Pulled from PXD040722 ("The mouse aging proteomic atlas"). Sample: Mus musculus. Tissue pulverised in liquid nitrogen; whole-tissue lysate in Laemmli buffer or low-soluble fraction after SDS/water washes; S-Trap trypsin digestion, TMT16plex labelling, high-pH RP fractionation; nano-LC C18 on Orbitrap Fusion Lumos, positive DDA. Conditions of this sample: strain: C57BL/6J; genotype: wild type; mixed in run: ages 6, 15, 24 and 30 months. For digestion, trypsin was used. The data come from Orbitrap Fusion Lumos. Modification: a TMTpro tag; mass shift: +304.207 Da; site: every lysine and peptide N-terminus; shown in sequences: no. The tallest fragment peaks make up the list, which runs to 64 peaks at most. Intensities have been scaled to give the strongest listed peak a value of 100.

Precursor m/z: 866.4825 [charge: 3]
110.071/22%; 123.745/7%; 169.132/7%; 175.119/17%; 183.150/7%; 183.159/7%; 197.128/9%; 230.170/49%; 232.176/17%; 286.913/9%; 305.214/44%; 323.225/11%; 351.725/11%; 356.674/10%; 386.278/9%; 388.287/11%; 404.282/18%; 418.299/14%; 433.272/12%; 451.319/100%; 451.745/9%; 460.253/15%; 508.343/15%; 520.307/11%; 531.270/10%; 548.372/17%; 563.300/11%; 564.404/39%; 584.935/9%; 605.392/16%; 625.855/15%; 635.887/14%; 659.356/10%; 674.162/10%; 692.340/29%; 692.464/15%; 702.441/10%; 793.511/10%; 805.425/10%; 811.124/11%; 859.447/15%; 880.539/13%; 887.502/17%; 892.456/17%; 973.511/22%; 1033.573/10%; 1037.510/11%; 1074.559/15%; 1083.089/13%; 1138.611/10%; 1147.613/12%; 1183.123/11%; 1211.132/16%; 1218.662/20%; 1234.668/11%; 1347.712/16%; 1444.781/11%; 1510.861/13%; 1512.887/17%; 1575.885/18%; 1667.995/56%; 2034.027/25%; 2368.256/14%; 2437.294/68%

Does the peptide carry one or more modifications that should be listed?
Nope.

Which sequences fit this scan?
- EEELSALRDQLESTQIK | 99%

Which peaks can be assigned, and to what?
y1 (451.32) | y2 (564.40) | y3 (692.46) | y4 (793.51) | y5 (880.54) | b2 (563.30) | b3 (692.34) | b4 (805.43) | b5 (892.46) | b9 (1347.71) | b12²⁺ (859.45) | b15 (2034.03) | tag ion (305.21)